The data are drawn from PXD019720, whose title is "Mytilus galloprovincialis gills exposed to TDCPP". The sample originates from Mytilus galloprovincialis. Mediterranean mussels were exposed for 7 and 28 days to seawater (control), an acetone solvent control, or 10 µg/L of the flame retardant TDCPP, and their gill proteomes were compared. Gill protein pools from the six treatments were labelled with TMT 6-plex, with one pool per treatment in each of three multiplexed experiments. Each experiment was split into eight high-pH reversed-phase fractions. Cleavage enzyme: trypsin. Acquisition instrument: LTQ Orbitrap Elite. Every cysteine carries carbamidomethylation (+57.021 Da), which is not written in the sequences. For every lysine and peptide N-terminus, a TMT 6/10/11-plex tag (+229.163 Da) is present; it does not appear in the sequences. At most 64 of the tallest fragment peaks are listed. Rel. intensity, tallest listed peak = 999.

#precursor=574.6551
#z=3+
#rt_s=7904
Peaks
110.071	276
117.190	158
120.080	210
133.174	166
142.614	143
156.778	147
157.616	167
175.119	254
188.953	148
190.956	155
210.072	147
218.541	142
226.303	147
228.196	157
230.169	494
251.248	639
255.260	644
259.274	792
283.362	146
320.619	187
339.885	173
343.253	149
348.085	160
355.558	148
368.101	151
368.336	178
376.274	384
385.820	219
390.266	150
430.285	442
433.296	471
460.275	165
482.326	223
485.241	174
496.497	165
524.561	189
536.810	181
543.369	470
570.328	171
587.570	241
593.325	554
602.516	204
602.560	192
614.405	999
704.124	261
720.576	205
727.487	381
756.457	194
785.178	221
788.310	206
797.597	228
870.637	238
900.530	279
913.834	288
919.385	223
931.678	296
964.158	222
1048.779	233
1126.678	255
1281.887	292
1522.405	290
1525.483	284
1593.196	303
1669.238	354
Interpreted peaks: {"376.27": "y1 +K", "433.30": "y2 +G", "593.33": "y3 +C", "430.29": "b2 +SI", "543.37": "b3 +L", "614.41": "b4 +A", "727.49": "b5 +L", "230.17": "cleaved tag"}
ID: SILALGDTECGK 0.99
Modified residues: only the fixed ones
Molecular formula: C68[13C]8H130N16[15N]2O24S
Precursor error: -0.0 ppm
Matched intensity: 25%
Bond coverage: 7 of 11
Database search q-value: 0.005
Residues whose order the peaks leave open: S1-I2, G6-E9